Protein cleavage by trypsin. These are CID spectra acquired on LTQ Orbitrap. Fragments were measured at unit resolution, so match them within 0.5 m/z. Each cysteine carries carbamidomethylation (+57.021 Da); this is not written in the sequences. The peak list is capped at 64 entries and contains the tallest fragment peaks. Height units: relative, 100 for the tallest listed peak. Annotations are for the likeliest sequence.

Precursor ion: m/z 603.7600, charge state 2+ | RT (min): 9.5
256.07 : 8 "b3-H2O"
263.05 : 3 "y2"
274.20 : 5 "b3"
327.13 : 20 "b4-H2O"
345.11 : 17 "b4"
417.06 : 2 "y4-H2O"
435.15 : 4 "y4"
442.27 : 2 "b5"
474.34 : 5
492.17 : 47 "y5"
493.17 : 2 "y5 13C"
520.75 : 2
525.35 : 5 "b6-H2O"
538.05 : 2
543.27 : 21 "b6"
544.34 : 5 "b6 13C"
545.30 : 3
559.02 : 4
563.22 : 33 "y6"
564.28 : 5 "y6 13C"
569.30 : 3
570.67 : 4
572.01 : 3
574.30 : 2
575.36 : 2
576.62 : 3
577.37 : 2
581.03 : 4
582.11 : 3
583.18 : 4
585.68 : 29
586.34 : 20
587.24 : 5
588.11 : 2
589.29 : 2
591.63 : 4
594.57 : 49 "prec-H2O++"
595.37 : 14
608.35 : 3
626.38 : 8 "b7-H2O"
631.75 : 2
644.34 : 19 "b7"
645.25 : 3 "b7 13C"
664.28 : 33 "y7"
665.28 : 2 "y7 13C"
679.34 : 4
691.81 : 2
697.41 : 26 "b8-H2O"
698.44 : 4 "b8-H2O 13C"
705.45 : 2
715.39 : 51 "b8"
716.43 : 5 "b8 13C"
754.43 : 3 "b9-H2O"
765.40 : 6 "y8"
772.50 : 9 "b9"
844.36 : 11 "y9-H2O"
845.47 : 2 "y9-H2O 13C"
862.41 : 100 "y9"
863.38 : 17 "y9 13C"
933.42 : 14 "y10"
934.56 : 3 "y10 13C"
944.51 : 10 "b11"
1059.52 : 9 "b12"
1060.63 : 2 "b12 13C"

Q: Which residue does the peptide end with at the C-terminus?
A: Glutamate, symbol E.

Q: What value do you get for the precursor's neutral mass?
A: Applying (m/z − 1.00728) × 2 yields 1205.505 Da.

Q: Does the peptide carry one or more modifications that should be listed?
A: No, nothing to report.

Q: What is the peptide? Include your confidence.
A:
1) TATAPTTAGGDDE (very high)

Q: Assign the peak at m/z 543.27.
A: The signal at m/z 543.27 is annotated b6: the first 6 residues (TATAPT), charge 1+.

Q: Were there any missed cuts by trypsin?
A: None.

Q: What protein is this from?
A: Ribosome production factor 2 homolog (CHLRE_03g197000v5, A8IWU0), residues 318 to 330.